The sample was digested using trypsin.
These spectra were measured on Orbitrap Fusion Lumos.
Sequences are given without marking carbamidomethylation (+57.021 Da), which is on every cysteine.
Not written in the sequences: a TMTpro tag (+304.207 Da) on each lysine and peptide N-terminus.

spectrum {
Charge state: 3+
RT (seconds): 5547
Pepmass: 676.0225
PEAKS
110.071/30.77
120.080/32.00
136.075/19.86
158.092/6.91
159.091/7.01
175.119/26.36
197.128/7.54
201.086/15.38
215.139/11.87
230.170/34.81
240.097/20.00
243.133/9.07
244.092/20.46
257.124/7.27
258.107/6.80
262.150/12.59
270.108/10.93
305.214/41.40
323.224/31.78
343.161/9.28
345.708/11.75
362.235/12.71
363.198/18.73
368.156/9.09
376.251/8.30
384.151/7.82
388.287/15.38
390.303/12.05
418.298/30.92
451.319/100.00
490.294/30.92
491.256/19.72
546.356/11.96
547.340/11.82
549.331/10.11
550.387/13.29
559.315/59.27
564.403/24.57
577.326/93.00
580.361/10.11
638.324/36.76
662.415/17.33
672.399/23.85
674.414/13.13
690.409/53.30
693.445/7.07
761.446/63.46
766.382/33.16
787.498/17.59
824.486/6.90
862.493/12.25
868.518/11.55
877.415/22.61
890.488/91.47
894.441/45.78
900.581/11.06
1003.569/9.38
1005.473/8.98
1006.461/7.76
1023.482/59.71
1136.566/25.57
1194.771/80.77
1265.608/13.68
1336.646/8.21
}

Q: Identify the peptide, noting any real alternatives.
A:
1. GQSLAEIEQQFQTSR - 99%

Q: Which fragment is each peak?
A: y1 +R = 175.12, y2 +S = 262.15, y3 +T = 363.20, y4 +Q = 491.26, y5 +F = 638.32, y6 +Q = 766.38, y7 +Q = 894.44, y8 +E = 1023.48, y9 +I = 1136.57, y10 +E = 1265.61, y11 +A = 1336.65, b1 +G = 362.24, b2 +Q = 490.29, b3 +S = 577.33, b4 +L = 690.41, b5 +A = 761.45, b6 +E = 890.49, b7 +I = 1003.57, y1-NH3 = 158.09, y7-NH3 = 877.42, y8-H2O = 1005.47, y8-NH3 = 1006.46, b3-H2O = 559.32, b4-H2O = 672.40, a3 = 549.33, a4 = 662.42, a6 = 862.49, int AE = 201.09, int EI-CO = 215.14, int EQ-H2O = 240.10, int EI = 243.13, int QQ = 257.12, int EQ = 258.11, imm. F = 120.08, tag ion = 305.21

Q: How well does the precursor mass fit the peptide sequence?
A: A theoretical m/z of 676.0223 puts the error at +0.2 ppm.